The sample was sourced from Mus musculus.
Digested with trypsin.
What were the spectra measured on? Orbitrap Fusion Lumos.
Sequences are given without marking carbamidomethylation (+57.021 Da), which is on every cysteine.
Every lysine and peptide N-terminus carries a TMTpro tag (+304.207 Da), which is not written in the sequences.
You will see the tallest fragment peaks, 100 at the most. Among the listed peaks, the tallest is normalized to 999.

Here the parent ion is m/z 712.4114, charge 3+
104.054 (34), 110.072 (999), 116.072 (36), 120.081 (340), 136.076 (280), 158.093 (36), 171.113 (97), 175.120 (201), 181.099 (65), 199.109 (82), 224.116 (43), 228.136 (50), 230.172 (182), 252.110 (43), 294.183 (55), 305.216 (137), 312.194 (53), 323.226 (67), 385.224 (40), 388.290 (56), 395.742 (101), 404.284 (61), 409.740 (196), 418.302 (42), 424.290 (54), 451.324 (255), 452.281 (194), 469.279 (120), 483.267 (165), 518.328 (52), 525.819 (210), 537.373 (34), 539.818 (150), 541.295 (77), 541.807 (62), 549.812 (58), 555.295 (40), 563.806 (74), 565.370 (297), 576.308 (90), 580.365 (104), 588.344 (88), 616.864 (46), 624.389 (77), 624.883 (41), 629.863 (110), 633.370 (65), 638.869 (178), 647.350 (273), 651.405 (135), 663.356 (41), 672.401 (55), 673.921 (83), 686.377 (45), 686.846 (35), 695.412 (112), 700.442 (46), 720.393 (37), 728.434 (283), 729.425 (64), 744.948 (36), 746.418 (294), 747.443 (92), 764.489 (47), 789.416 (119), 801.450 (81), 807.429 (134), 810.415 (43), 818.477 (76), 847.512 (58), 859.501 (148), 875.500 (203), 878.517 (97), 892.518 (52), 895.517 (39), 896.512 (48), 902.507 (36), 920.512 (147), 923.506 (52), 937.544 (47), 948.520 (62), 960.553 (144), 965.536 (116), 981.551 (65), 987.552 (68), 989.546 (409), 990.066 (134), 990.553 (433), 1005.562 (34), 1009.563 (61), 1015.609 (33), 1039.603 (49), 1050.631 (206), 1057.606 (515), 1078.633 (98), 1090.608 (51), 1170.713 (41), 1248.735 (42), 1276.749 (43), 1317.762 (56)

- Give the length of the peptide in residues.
  The peptide is 16 residues long.

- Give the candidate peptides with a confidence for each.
  1. LRDEFIPTIVASSNLR: high, 99%

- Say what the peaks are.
  120.081	imm F
158.093	y1-NH3
175.120	y1
294.183	int(IPT-H2O)
305.216	whole tag
312.194	int(IPT)
385.224	y3-NH3
409.740	b4++
418.302	b1
539.818	b6++
576.308	y5
588.344	b7++
629.863	b8-H2O++
638.869	b8++
647.350	y6
672.401	b3-NH3
695.412	b9++
744.948	b10++
746.418	y7
801.450	b4-NH3
818.477	b4
859.501	y8
937.544	a5
948.520	b5-NH3
960.553	y9
965.536	b5
1039.603	y10-H2O
1050.631	a6
1057.606	y10
1078.633	b6
1317.762	y12
Likely also present: FIYFNHMNLAEK, 3+, precursor 712.39. Ions: y1 451.324, b2 565.370, y2 580.365, y3 651.405, b3 728.434, y4 764.489, b4 875.500, b5 989.546